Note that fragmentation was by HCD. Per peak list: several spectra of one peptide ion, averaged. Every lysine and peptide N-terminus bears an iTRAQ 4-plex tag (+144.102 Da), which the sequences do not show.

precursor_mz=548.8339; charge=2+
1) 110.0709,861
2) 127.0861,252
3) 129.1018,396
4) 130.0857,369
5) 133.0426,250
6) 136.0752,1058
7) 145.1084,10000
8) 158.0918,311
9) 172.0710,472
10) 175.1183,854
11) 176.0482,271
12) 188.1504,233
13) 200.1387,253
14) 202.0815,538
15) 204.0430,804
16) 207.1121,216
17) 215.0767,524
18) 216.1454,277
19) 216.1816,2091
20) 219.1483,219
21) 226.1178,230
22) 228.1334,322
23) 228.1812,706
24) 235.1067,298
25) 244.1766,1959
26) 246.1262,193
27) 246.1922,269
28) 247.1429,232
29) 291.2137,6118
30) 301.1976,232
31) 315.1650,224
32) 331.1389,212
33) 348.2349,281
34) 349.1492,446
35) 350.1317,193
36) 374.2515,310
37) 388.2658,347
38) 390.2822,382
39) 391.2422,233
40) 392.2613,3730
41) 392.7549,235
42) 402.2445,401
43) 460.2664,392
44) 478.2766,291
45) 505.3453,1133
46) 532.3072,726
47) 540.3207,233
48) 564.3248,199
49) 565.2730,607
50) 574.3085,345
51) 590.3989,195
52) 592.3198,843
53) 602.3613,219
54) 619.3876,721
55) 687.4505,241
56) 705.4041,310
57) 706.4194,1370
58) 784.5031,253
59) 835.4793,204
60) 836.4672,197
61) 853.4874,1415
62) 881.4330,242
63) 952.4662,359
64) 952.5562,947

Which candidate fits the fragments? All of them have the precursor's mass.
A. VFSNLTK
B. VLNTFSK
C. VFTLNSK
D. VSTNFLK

Answer: A
Matched b and y ions by option: 11 for A, 3 for B, 5 for C and 3 for D.

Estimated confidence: confident, 99%
Fragment matches: 145.1084 -> intact tag, 200.1387 -> int NL-CO, 202.0815 -> int SN, 207.1121 -> int FS-CO, 216.1816 -> a(1), 228.1334 -> int NL, 235.1067 -> int FS, 244.1766 -> b(1), 291.2137 -> y(1), 315.1650 -> int SNL, 331.1389 -> int FSN-H2O, 349.1492 -> int FSN, 374.2515 -> y(2)-H2O, 391.2422 -> b(2), 392.2613 -> y(2), 460.2664 -> b(3)-H2O, 478.2766 -> b(3), 505.3453 -> y(3), 540.3207 -> precursor-NH3++, 564.3248 -> a(4), 574.3085 -> b(4)-H2O, 592.3198 -> b(4), 602.3613 -> y(4)-NH3, 619.3876 -> y(4), 705.4041 -> b(5), 706.4194 -> y(5), 835.4793 -> y(6)-H2O, 836.4672 -> y(6)-NH3, 853.4874 -> y(6)